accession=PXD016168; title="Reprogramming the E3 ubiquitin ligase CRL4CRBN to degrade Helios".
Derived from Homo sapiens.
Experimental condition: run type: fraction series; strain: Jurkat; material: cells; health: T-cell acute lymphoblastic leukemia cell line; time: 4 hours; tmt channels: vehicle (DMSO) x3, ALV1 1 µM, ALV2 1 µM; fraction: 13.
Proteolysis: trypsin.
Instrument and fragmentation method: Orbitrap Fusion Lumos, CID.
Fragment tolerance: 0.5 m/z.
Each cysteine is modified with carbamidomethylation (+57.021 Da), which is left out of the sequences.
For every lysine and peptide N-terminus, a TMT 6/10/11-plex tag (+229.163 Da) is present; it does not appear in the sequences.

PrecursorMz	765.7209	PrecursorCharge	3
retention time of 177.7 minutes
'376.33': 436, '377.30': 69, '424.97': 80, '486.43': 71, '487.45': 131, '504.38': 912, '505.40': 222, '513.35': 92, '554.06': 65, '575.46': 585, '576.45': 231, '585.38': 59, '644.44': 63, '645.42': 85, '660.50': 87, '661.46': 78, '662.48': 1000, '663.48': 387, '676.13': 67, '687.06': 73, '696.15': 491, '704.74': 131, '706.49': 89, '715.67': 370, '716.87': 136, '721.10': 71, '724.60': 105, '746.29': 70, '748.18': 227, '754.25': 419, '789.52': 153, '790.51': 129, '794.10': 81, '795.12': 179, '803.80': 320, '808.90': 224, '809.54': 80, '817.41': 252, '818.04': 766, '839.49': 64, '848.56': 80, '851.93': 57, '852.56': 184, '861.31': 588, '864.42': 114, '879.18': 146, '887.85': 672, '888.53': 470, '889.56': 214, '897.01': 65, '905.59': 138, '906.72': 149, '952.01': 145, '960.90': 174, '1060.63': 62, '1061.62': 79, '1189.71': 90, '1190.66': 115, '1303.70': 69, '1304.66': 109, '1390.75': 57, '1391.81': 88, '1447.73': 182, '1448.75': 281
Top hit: PWFEVGDENSGWSAQK
Confidence in the match: 0.99
Other possibilities: none in contention
PTMs: only the fixed ones
Formula: C99[13C]8H153N23[15N]2O31
Error: +1.5 ppm
Backbone bonds with an ion: 14 of 15
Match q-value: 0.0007
Organism: Homo sapiens
Fragment ions: 376.33 [y1+]; 377.30 [y1+ isotope]; 424.97 [y5++]; 486.43 [y2-H2O+]; 487.45 [y2-NH3+]; 504.38 [y2+]; 505.40 [y2+ isotope]; 513.35 [b2+]; 554.06 [y8++]; 575.46 [y3+]; 576.45 [y3+ isotope]; 644.44 [y4-H2O+]; 645.42 [y4-NH3+]; 660.50 [b3+]; 662.48 [y4+]; 663.48 [y4+ isotope]; 676.13 [y10++]; 687.06 [b10-H2O++]; 696.15 [b10++]; 704.74 [y11++]; 715.67 [b11-H2O++]; 724.60 [b11++]; 754.25 [y12++]; 789.52 [b4+]; 809.54 [y13-H2O++]; 817.41 [b12++]; 848.56 [y5+]; 851.93 [b13-H2O++]; 861.31 [b13++]; 888.53 [b5+]; 889.56 [b5+ isotope]; 905.59 [y6+]; 960.90 [b15++]; 1060.63 [b7+]; 1189.71 [b8+]; 1303.70 [b9+]; 1390.75 [b10+]; 1447.73 [b11+]